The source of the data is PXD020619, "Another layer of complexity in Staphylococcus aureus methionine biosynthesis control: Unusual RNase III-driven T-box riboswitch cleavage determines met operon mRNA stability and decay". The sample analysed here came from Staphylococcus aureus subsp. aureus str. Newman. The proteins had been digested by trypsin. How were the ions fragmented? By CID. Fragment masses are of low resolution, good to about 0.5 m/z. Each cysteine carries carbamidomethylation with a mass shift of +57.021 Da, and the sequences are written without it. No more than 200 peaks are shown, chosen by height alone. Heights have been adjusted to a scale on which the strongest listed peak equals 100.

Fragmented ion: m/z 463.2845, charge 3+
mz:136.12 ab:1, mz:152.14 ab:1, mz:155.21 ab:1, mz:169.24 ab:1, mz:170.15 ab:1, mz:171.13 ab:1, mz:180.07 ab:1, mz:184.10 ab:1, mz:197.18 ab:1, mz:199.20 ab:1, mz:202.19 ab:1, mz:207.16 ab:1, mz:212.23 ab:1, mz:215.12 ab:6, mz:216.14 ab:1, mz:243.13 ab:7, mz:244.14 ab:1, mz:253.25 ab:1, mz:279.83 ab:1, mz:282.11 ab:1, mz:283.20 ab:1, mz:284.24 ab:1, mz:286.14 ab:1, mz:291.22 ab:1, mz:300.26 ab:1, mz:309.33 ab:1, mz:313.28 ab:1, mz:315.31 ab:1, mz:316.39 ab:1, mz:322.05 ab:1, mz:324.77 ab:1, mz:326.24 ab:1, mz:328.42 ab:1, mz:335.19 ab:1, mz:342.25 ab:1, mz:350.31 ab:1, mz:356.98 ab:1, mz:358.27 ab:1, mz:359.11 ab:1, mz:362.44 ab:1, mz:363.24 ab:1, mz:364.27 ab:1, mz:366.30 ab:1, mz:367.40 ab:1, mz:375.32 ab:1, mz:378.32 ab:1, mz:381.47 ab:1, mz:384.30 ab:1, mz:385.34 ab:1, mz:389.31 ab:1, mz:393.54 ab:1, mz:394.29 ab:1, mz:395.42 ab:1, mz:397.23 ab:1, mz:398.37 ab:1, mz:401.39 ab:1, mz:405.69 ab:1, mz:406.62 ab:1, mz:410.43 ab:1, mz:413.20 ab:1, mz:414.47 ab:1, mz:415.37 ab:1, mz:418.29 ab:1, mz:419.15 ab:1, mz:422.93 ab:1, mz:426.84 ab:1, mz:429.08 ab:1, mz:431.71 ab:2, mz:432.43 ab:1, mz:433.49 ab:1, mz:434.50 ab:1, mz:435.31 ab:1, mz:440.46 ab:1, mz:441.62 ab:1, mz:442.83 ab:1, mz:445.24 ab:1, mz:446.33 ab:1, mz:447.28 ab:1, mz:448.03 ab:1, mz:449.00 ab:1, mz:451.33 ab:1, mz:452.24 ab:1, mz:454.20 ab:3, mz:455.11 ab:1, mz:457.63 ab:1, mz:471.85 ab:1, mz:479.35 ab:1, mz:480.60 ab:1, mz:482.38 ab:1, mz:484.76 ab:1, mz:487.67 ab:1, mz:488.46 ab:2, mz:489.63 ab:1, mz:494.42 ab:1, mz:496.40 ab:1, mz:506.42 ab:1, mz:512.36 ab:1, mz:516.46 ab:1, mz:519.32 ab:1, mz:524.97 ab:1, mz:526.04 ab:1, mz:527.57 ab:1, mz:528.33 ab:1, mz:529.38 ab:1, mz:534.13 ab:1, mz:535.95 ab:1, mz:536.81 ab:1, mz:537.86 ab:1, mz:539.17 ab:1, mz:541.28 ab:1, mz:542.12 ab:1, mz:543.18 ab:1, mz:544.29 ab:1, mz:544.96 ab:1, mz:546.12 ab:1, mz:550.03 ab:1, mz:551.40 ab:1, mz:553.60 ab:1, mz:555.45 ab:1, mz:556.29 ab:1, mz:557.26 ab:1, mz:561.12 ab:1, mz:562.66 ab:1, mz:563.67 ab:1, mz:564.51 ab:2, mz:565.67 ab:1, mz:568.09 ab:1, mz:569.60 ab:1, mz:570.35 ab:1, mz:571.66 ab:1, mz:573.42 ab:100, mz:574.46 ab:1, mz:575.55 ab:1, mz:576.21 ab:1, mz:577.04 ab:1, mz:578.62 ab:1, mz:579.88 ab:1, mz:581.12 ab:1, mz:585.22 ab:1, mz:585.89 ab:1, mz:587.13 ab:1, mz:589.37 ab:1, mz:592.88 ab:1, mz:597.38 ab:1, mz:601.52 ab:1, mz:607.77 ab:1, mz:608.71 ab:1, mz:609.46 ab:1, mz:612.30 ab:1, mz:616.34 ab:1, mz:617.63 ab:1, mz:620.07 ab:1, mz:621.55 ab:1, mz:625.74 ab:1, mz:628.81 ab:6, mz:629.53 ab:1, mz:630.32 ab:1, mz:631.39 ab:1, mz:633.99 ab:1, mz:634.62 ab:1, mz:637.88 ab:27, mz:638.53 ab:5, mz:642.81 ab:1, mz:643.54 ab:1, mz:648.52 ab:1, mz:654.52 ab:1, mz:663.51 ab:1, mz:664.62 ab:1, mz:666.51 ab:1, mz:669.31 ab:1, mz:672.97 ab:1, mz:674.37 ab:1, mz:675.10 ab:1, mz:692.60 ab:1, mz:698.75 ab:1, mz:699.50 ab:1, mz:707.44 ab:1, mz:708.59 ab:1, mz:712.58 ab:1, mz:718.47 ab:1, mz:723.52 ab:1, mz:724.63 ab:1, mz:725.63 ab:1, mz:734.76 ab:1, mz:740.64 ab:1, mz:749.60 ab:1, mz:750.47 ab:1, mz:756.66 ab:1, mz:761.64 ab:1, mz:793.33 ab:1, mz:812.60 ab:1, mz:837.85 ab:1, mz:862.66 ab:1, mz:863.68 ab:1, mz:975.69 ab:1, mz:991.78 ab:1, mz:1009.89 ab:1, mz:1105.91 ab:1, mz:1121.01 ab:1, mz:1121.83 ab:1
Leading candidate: LEGLITIK[+8.0142]DIEK[+8.0142] (almost certain)
Formula: C50[13C]12H110N10[15N]4O20
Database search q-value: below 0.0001
Source protein: Inosine-5'-monophosphate dehydrogenase (guaB, P65169)
Position in protein: 194-205
Taxon: Staphylococcus aureus
Precursor neutral mass: 1386.832 Da
Assigned peaks:
y10 2+ 573.42
y11 2+ 637.88
b2 243.13
y11-H2O 2+ 628.81
a2 215.12